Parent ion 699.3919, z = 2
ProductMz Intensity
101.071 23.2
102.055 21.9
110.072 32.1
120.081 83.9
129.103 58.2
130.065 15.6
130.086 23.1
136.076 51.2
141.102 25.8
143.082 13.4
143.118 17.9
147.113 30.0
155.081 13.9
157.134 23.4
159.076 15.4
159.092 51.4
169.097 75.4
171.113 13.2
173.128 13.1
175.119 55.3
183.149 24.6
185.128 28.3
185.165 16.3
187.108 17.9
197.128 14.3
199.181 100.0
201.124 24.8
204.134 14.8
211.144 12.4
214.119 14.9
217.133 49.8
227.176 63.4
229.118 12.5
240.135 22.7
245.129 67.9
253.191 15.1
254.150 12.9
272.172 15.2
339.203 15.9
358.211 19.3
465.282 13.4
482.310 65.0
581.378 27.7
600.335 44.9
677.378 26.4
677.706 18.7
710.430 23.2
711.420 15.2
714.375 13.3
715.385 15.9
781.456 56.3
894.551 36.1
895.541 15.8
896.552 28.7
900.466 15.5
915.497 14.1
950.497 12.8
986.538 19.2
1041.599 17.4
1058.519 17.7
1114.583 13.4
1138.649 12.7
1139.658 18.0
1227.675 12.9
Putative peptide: IILSAWNPADLGK (confident, 99%)
Mods: none | Chemical formula: C65H104N16O18 | Calculated monoisotopic mass: 1396.7715 Da | Mass error: -1.6 ppm | Explained intensity: 25% | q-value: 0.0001 | From protein: Bifunctional dihydrofolate reductase-thymidylate synthase (PANT1444_LOCUS18158, A0A7S0NCI7) | Position in protein: 382-394 | Species: Phaeocystis antarctica
Assigned peaks: 129.10 [y1-H2O+], 130.09 [y1-NH3+], 147.11 [y1+], 159.09 [imm(W)], 187.11 [y2-NH3+], 199.18 [a2+], 204.13 [y2+], 227.18 [b2+], 600.34 [y6+], 714.38 [y7+], 900.47 [y8+], 1058.52 [y10+]

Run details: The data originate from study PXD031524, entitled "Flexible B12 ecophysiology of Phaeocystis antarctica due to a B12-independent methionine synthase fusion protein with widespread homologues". Sample: Phaeocystis antarctica. Protease: trypsin. The instrument used was Q Exactive.